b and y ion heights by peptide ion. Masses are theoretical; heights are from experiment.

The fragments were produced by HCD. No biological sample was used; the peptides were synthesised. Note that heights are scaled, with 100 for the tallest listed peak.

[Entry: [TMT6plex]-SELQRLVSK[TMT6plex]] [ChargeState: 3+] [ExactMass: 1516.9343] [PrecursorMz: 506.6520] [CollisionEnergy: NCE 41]
mass/charge,Intensity (%),label
317.20,11.0,b1
376.28,26.0,y1
416.28,4.0,y5^2+
422.25,25.0,b5^2+
446.24,69.0,b2
463.31,100.0,y2
478.79,6.0,b6^2+
480.31,3.0,y6^2+
528.32,7.0,b7^2+
536.86,21.0,y7^2+
559.33,67.0,b3
562.38,64.0,y3
571.84,6.0,b8^2+
601.38,10.0,y8^2+
675.46,44.0,y4
687.39,29.0,b4
843.49,1.0,b5
1055.64,2.0,b7
$$$$

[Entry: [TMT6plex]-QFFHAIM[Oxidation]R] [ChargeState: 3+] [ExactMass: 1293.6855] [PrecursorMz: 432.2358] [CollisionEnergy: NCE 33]
mass/charge,Intensity (%),label
120.08,97.0,imm(F)
175.12,19.7,y1
322.17,18.2,y5^2+
358.23,66.7,b1
395.22,77.3,b4^2+
430.73,36.4,b5^2+
435.24,15.1,y3
469.24,1.5,y7^2+
487.28,4.5,b6^2+
505.30,100.0,b2
506.28,37.9,y4
643.33,7.6,y5
652.37,78.8,b3
789.42,1.5,b4
$$$$

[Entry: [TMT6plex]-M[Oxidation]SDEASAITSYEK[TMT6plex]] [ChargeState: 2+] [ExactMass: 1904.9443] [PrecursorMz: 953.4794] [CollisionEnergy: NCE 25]
mass/charge,Intensity (%),label
376.28,98.0,y1
377.21,41.0,b1
464.24,11.0,b2
505.32,31.0,y2
579.26,91.0,b3
668.38,22.0,y3
708.31,33.0,b4
755.41,49.0,y4
779.34,30.0,b5
856.46,91.0,y5
866.38,18.0,b6
937.41,30.0,b7
969.55,35.0,y6
1040.58,27.0,y7
1050.50,52.0,b8
1127.61,43.0,y8
1151.55,19.0,b9
1198.65,48.0,y9
1238.58,10.0,b10
1327.69,100.0,y10
1401.64,7.0,b11
1442.72,15.0,y11
1529.75,43.0,y12
1530.68,43.0,b12
$$$$

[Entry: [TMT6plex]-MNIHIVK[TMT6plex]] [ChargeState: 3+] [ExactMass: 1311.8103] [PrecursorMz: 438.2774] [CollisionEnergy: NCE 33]
mass/charge,Intensity (%),label
361.21,4.0,b1
363.20,60.0,b4^2+
363.25,8.0,y4^2+
376.28,42.0,y1
419.74,7.0,b5^2+
469.28,1.0,b6^2+
475.25,43.0,b2
475.34,100.0,y2
588.34,82.0,b3
588.43,45.0,y3
725.40,12.0,b4
$$$$

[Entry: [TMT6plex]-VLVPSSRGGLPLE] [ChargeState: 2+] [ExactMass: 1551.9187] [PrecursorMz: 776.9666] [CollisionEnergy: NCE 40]
mass/charge,Intensity (%),label
148.06,2.0,y1
261.14,11.0,y2
329.24,88.0,b1
358.20,27.0,y3
442.32,100.0,b2
471.28,2.0,y4
484.81,7.0,b7^2+
513.32,2.0,b8^2+
541.39,72.0,b3
541.83,6.0,b9^2+
598.37,7.0,b10^2+
646.90,5.0,b11^2+
703.44,4.0,b12^2+
725.48,3.0,b5
741.43,2.0,y7
812.51,3.0,b6
828.46,3.0,y8
915.49,3.0,y9
1012.54,53.0,y10
1111.61,15.0,y11
1195.74,2.0,b10
1224.69,24.0,y12
$$$$

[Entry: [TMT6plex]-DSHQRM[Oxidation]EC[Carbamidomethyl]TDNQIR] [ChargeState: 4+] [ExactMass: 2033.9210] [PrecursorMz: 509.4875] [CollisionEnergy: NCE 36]
mass/charge,Intensity (%),label
175.12,65.0,y1
285.15,30.0,b3^2+
288.20,44.0,y2
334.17,4.0,b6^3+
345.20,79.0,b1
349.18,13.0,b4^2+
377.18,26.0,b7^3+
416.26,42.0,y3
427.23,16.0,b5^2+
430.52,22.0,b8^3+
432.23,33.0,b2
500.75,22.0,b6^2+
502.55,21.0,b10^3+
530.30,100.0,y4
535.24,4.0,y12^3+
540.56,8.0,b11^3+
565.27,28.0,b7^2+
569.29,20.0,b3
645.33,67.0,y5
697.35,6.0,b4
733.83,8.0,y11^2+
746.38,28.0,y6
753.32,14.0,b10^2+
810.34,6.0,b11^2+
906.41,5.0,y7
$$$$

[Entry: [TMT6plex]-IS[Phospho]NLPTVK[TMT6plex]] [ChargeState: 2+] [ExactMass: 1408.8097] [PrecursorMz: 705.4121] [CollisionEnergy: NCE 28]
mass/charge,Intensity (%),label
343.25,31.0,b1
376.28,54.0,y1
475.34,17.0,y2
510.25,10.0,b2
576.39,5.0,y3
624.30,7.0,b3
673.44,100.0,y4
737.38,35.0,b4
786.53,9.0,y5
900.57,19.0,y6
1034.55,3.0,b7
$$$$

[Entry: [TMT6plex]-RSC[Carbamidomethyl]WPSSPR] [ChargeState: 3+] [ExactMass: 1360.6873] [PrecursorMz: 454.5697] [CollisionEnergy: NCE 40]
mass/charge,Intensity (%),label
175.12,66.0,y1
193.64,14.0,b1^2+
237.16,6.0,b2^2+
272.15,3.0,y5^2+
272.17,19.0,y2
317.17,14.0,b3^2+
359.20,13.0,y3
410.21,14.0,b4^2+
446.24,40.0,y4
458.74,8.0,b5^2+
473.30,20.0,b2
502.25,17.0,b6^2+
543.29,100.0,y5
545.77,6.0,b7^2+
633.33,7.0,b3
729.37,12.0,y6
819.41,5.0,b4
889.40,3.0,y7
976.43,7.0,y8
$$$$

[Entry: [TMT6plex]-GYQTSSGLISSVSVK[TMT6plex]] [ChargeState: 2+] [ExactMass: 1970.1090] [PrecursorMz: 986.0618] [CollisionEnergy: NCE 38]
mass/charge,Intensity (%),label
287.19,32.0,b1
376.28,100.0,y1
450.26,43.0,b2
475.34,30.0,y2
562.38,69.0,y3
578.31,54.0,b3
661.44,12.0,y4
679.36,27.0,b4
748.48,17.0,y5
766.39,22.0,b5
835.51,40.0,y6
853.43,17.0,b6
910.45,50.0,b7
948.59,21.0,y7
1023.53,55.0,b8
1061.68,5.0,y8
1118.70,9.0,y9
1136.61,28.0,b9
1205.73,12.0,y10
1223.65,15.0,b10
1310.68,15.0,b11
1393.81,8.0,y12
1409.75,9.0,b12
1496.78,8.0,b13
$$$$

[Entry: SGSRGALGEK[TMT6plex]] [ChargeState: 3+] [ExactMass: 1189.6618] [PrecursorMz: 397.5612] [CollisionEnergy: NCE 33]
mass/charge,Intensity (%),label
145.06,3.0,b2
258.63,4.0,b6^2+
315.17,2.0,b7^2+
376.28,100.0,y1
388.19,4.0,b4
445.22,5.0,b5
505.32,27.0,y2
516.25,54.0,b6
523.81,14.0,y8^2+
552.32,23.0,y9^2+
562.34,74.0,y3
629.34,15.0,b7
675.42,3.0,y4
686.36,22.0,b8
$$$$